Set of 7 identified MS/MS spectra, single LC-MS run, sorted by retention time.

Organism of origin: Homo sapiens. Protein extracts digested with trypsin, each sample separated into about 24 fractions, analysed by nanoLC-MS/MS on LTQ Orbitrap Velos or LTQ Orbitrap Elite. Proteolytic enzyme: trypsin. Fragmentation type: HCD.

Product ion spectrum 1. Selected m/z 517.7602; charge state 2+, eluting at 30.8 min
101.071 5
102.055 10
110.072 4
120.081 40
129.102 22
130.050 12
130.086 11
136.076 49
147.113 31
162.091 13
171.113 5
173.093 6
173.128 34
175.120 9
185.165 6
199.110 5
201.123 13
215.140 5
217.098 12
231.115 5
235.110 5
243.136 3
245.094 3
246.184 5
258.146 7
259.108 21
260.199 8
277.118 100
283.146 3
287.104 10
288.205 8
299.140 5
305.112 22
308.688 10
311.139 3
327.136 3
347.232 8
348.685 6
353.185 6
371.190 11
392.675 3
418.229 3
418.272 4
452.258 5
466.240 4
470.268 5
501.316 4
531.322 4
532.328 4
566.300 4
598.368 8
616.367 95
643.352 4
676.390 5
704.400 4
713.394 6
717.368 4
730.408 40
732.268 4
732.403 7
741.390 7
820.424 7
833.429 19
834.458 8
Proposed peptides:
* [Acetyl]-DFNPTATVK	0.99
Mods: acetylation on the N-terminus
Elemental formula: C46H71N11O16
Error: -2.1 ppm
Intensity explained: 57%
Fragment ions:
120.081,imm(F)
129.102,y1-H2O
130.050,a1
130.086,y1-NH3
147.113,y1
171.113,PT-CO internal
173.093,TA internal
199.110,PT internal
201.123,y4-NH3^2
246.184,y2
277.118,a2
287.104,b2-H2O
305.112,b2
308.688,y6^2
347.232,y3
371.190,PTAT internal
418.272,y4
616.367,y6
713.394,y7-NH3
730.408,y7

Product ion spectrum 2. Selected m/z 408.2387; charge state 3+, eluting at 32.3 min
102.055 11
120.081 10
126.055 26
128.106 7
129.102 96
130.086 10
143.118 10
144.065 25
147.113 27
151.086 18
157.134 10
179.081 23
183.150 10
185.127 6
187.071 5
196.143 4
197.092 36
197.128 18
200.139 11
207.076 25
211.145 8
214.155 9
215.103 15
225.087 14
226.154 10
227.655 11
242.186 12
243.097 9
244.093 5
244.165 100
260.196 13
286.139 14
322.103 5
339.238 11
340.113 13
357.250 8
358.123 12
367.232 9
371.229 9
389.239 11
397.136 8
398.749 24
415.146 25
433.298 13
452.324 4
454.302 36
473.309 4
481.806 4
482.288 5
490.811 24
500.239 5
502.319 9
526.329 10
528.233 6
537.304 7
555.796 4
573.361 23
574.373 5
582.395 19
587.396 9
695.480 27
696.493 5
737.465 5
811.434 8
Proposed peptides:
* [Acetyl]-EADGILKPLPK	0.99
Mods: acetylation on the N-terminus
Elemental formula: C56H95N13O17
Error: -2.1 ppm
Intensity explained: 62%
Fragment ions:
102.055,imm(E)
129.102,y1-H2O
130.086,y1-NH3
144.065,a1
147.113,y1
183.150,PL-CO internal
187.071,AD internal
211.145,PL internal
215.103,a2
225.087,b2-H2O
226.154,y2-H2O
227.655,y4^2
242.186,LK internal
243.097,b2
244.093,ADG internal
244.165,y2
286.139,DGI internal
339.238,y3-H2O
340.113,b3-H2O
357.250,y3
358.123,b3
397.136,b4-H2O
415.146,b4
433.298,y8^2
452.324,ILKP internal
454.302,y4
481.806,y9-H2O^2
490.811,y9^2
500.239,a5
526.329,y10^2
528.233,b5
582.395,y5
695.480,y6

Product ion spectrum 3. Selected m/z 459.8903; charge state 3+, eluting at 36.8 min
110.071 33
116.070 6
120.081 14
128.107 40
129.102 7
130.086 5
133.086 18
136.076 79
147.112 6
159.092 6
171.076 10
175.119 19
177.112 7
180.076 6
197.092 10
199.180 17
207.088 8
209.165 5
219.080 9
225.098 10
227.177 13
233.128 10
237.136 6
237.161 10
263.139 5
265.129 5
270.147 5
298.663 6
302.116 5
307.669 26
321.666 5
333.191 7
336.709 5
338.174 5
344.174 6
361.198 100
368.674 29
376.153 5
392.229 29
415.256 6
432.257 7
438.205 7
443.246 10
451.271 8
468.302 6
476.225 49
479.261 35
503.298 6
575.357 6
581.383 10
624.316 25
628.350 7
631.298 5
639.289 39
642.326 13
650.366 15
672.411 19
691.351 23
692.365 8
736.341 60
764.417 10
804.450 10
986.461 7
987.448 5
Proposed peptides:
* [Acetyl]-LVHSYPYDWR	0.99
Mods: acetylation on the N-terminus
Elemental formula: C66H88N16O17
Error: -1.6 ppm
Intensity explained: 63%
Fragment ions:
110.071,imm(H)
128.107,a1
136.076,imm(Y)
159.092,imm(W)
175.119,y1
207.088,HS-H2O internal
225.098,HS internal
227.177,a2
237.136,VH internal
237.161,b2-H2O
302.116,DW internal
321.666,b5^2
344.174,y2-NH3
361.198,y2
368.674,y5^2
376.153,PYD internal
392.229,b3
476.225,y3
479.261,b4
624.316,b5-H2O
639.289,y4
642.326,b5
736.341,y5

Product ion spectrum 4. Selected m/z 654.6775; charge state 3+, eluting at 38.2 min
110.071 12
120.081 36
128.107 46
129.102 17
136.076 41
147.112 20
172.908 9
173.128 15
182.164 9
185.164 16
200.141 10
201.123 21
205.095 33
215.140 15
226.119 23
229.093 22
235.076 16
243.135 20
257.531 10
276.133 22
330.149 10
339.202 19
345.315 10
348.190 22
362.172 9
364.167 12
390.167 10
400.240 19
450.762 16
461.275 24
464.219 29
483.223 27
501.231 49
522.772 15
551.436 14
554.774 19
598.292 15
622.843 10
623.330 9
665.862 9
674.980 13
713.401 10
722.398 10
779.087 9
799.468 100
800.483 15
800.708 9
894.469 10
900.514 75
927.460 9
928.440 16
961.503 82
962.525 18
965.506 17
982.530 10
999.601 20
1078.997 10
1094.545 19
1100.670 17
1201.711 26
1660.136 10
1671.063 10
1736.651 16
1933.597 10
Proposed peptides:
* [Acetyl]-LSGSNPYTTVTPQIINSK	0.99
Mods: acetylation on the N-terminus
Elemental formula: C86H140N22O30
Error: +0.1 ppm
Intensity explained: 43%
Fragment ions:
128.107,a1
129.102,y1-H2O
136.076,imm(Y)
147.112,y1
215.140,a2
243.135,b2
339.202,PQI internal
348.190,y3
362.172,PYT internal
400.240,y7^2
450.762,y8^2
461.275,y4
483.223,b5-H2O
501.231,b5
598.292,b6
722.398,y13-H2O^2
799.468,y7
900.514,y8
999.601,y9

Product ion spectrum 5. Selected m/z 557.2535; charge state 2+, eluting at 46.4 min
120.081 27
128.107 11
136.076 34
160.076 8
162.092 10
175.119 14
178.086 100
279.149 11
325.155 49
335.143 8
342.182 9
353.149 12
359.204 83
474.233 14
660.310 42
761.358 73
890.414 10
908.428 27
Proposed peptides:
* [Acetyl]-YFTWDPSR	0.99
Mods: acetylation on the N-terminus
Elemental formula: C53H68N12O15
Error: -0.2 ppm
Intensity explained: 91%
Fragment ions:
120.081,imm(F)
136.076,imm(Y)
175.119,y1
178.086,a1
325.155,a2
335.143,b2-H2O
353.149,b2
359.204,y3
474.233,y4
660.310,y5
761.358,y6
890.414,y7-H2O
908.428,y7

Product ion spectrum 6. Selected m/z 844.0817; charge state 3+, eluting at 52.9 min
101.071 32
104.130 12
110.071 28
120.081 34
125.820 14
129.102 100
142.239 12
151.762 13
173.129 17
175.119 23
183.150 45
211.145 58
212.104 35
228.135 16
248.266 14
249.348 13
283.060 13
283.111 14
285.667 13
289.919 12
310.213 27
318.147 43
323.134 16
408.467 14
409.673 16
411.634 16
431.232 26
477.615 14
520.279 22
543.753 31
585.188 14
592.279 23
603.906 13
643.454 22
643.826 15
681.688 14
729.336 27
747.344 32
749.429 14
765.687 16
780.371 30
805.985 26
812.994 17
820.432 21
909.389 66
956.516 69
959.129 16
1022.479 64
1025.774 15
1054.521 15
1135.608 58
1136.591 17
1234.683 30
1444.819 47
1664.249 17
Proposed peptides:
* [Acetyl]-QFIDSNPNQPLVILEMESGASAK	0.90
Mods: acetylation on the N-terminus
Elemental formula: C110H176N28O38S
Error: -7.4 ppm
Intensity explained: 35%
Fragment ions:
101.071,imm(Q)
120.081,imm(F)
129.102,y1-H2O
310.213,PLV internal
318.147,b2
431.232,b3
520.279,y6
729.336,b6-H2O
747.344,b6
780.371,y8
909.389,y9
1022.479,y10

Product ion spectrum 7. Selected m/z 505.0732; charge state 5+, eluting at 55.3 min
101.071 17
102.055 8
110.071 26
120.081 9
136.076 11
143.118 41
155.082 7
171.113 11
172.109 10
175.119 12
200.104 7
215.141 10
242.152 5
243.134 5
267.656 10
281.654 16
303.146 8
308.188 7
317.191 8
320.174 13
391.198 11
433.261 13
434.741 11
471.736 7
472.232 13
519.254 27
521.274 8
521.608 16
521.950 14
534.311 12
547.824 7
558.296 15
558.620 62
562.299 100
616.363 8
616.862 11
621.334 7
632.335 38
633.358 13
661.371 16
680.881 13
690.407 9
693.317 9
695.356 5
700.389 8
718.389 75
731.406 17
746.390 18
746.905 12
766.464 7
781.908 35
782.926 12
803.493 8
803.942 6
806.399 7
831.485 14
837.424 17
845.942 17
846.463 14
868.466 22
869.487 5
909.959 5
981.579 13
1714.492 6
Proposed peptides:
* YRLEVGIQAMEHLIHVLQTDR	0.99
Mods: none
Elemental formula: C111H181N33O32S
Error: +1.0 ppm
Intensity explained: 67%
Fragment ions:
101.071,imm(Q)
102.055,imm(E)
110.071,imm(H)
136.076,imm(Y)
143.118,GI-CO internal
171.113,GI internal
172.109,QA-CO internal
175.119,y1
200.104,QA internal
215.141,LE-CO internal
242.152,IQ internal
243.134,LE internal
281.654,b4^2
303.146,b2-NH3
320.174,b2
391.198,y3
433.261,b3
434.741,y7^2
519.254,y4
521.608,y13^3
547.824,y9^2
562.299,b4
632.335,y5
661.371,b5
680.881,y11^2
700.389,b6-H2O
718.389,b6
731.406,y6
746.390,y12^2
781.908,y13^2
831.485,b7
837.424,y14-NH3^2
845.942,y14^2
868.466,y7